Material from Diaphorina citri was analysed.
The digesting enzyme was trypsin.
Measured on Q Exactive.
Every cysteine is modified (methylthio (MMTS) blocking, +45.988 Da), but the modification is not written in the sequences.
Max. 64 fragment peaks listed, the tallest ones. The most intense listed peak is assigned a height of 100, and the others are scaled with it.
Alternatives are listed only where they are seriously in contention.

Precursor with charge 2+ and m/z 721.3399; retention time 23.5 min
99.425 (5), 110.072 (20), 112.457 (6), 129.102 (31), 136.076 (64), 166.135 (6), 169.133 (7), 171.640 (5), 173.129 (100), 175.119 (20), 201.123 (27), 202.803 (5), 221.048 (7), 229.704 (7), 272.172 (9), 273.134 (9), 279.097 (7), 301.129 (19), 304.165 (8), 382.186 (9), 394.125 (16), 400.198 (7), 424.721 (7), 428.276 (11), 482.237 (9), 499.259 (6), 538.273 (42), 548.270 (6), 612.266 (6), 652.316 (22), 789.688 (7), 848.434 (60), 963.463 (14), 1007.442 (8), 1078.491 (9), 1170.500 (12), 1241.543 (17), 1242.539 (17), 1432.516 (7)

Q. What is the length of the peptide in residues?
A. 12 amino acid residues.

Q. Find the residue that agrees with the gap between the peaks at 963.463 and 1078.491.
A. Observed 115.028, residue mass 115.027, matched to aspartate (D).

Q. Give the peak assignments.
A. 175.119 [y1], 304.165 [y2], 538.273 [y4], 652.316 [y5], 848.434 [y7], 424.721 [y7++], 963.463 [y8], 482.237 [y8++], 1078.491 [y9], 1241.543 [y10], 201.123 [b2], 173.129 [a2], 279.097 [internal YD], 394.125 [internal YDD], 110.072 [imm. H], 136.076 [imm. Y], 1242.539 [y10 isotope]

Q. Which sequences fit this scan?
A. SIYDDPVNPHER
Posterior probability: 99%

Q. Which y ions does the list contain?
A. y1, y2, y4, y5, y7, y8, y9 and y10.

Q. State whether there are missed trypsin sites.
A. The peptide contains none.

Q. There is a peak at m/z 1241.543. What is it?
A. What appears at m/z 1241.543 is y10, namely the last 10 residues (YDDPVNPHER), charge 1+.